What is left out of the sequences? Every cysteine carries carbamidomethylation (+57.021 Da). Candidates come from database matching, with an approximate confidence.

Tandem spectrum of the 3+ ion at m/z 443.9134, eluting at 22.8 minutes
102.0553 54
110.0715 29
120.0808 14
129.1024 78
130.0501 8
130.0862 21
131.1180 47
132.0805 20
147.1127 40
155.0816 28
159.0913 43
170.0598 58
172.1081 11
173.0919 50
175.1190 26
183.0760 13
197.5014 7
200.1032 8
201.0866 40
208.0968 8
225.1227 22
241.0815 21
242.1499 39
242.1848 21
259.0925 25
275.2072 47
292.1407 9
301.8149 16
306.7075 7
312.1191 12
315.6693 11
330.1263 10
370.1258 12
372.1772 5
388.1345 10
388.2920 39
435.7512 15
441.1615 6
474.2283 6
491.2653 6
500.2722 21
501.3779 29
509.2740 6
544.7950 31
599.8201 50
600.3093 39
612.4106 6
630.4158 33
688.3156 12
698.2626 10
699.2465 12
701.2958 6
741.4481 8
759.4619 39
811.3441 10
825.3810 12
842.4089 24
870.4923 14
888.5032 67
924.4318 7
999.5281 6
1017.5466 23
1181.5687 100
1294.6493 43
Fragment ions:
mz,ion
147.1127,y1
275.2072,y2
388.2920,y3
501.3779,y4
630.4158,y5
759.4619,y6
888.5032,y7
1017.5466,y8
509.2740,y8(2+)
544.7950,y9(2+)
242.1499,b2
129.1024,y1-H2O
130.0862,y1-NH3
612.4106,y5-H2O
306.7075,y5-H2O(2+)
741.4481,y6-H2O
870.4923,y7-H2O
435.7512,y7-H2O(2+)
999.5281,y8-H2O
500.2722,y8-H2O(2+)
599.8201,y10-H2O(2+)
600.3093,y10-NH3(2+)
225.1227,b2-NH3
811.3441,b7-H2O
924.4318,b8-H2O
370.1258,int. EEE-H2O
372.1772,int. EEI
388.1345,int. EEE
102.0553,immonium E
Suggested sequence: IQAEEEEILKK 99%
Mods: none | Calculated monoisotopic mass: 1328.7187 Da | Share of listed intensity explained: 50% | Bonds covered: 9 of 10 | From protein: Uncharacterized protein (SMACR_05766, A0A8S8ZQQ4) | Organism: Sordaria macrospora | Measured neutral mass: 1328.718 Da | Specificity: one end was not made by the enzyme | Stretches of unproven order: I1-Q2

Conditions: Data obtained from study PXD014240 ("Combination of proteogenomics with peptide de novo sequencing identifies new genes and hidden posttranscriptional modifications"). The biological source of the sample is Sordaria macrospora. Sample details: strain: R19027 (wild type); genotype: wild type; genome: PRJNA391581; material: mycelium; time: 7 days; medium: BMM liquid medium; method: trypsin digestion, pH 8. The enzyme used for digestion was trypsin.